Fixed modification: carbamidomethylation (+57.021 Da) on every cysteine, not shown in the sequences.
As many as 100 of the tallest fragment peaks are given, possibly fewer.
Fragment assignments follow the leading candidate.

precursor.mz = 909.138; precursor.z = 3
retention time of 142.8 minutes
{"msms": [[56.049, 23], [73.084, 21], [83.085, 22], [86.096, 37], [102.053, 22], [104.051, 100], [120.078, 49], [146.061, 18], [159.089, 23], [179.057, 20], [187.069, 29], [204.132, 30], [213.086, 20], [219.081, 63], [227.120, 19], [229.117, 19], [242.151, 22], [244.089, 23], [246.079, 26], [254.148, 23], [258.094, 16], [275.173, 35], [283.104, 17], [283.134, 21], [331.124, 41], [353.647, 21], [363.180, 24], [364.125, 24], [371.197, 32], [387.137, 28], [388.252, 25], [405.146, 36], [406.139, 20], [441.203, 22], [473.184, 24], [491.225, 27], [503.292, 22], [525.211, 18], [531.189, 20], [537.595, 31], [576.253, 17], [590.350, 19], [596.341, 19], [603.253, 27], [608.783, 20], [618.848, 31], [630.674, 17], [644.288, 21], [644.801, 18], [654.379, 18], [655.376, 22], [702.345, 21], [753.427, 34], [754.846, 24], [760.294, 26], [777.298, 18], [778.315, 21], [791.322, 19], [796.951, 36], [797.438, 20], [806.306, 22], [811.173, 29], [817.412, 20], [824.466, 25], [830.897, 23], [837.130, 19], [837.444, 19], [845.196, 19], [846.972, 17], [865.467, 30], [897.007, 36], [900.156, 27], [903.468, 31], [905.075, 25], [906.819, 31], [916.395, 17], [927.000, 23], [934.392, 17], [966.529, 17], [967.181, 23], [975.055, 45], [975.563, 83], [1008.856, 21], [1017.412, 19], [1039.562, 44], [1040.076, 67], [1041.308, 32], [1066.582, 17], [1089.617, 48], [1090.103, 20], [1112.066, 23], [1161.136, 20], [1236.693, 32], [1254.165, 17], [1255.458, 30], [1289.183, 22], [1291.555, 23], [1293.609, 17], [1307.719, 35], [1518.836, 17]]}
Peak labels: immonium L/I 86.10; immonium E 102.05; immonium M 104.05; y2 204.13; b2 219.08; int. IAG 242.15; b3-H2O 258.09; y3 275.17; int. SGEG 331.12; b4-H2O 387.14; y4 388.25; b4 405.15; y5 503.29; b6-H2O 531.19; y11++ 590.35; y12++ 618.85; y13++ 654.38; y7 753.43; b8 777.30; y16++ 796.95; y8 824.47; y18++ 897.01; prec-NH3+++ 903.47; y20-NH3++ 966.53; y20++ 975.06; y20++ 13C 975.56; y21++ 1039.56; y10 1066.58; b23++ 1112.07; y24++ 1161.14; y12 1236.69; y26++ 1254.17; y27-NH3++ 1289.18; y13 1307.72
Proposed sequence: MSGEGSVEGVTVTAIAGIEIALHDLAGK (confidence 0.99)
Mods: none | Molecular formula: C117H197N31O41S | Intensity explained: 41% | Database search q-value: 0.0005

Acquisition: This one is from Haloferax mediterranei ATCC 33500. Conditions of this sample: strain: R-4 (ATCC 33500); material: membrane fraction (detergent micelles); genotype: wild type; treatment: anaerobic with 50 mM nitrate (denitrifying); time: 6 days anaerobic incubation; medium: 20% salt water with 0.5% yeast extract; extract: Triton X-100 solubilised membrane proteins; method: reversed-phase peptide LC, positive ESI QTOF, Auto MS/MS. Proteins were subjected to digestion with trypsin. MS2 fragmentation method: CID.